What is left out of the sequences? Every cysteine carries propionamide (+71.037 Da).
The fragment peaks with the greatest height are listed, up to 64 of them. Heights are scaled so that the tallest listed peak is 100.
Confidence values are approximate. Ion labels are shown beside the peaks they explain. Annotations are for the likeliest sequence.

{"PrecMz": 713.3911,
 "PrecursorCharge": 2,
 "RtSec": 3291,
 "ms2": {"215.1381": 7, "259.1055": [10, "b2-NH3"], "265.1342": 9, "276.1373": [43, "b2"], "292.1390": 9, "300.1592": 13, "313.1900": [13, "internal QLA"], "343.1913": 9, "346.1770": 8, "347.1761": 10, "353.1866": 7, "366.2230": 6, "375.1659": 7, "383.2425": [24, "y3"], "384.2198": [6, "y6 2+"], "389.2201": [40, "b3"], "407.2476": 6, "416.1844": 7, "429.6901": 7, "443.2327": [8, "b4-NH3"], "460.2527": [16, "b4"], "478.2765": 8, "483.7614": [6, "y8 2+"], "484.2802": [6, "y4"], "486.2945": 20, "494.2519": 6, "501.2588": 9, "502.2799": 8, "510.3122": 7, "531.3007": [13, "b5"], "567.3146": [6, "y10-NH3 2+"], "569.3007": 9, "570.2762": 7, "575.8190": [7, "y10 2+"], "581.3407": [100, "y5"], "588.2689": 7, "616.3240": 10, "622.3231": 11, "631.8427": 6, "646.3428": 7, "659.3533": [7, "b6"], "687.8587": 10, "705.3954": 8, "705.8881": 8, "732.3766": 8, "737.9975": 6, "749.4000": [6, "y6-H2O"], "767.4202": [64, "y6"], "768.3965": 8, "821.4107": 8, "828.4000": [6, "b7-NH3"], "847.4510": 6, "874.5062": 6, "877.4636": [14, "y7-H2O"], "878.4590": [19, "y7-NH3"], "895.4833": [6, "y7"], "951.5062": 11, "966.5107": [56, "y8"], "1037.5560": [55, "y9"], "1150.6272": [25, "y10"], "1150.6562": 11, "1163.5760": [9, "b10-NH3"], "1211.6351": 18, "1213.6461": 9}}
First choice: FQLAAQWPTHVK
Assignment confidence: 0.99
Could also be: nothing close
PTMs: none | Theoretical neutral mass: 1424.7565 Da | Precursor mass error: +7.8 ppm | Bonds covered: 8 of 11 | Protein's organism: Homo sapiens | Observed mass: 1424.768 Da | Order not shown by the fragments: F1-Q2, H10-K12

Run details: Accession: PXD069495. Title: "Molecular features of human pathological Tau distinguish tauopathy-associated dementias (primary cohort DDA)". Taxon: Homo sapiens. The sample: material: cerebral cortex; clinical group: chronic traumatic encephalopathy; extract: sarkosyl-insoluble fraction. Proteins were proteolysed with trypsin. Acquisition was done on timsTOF Pro.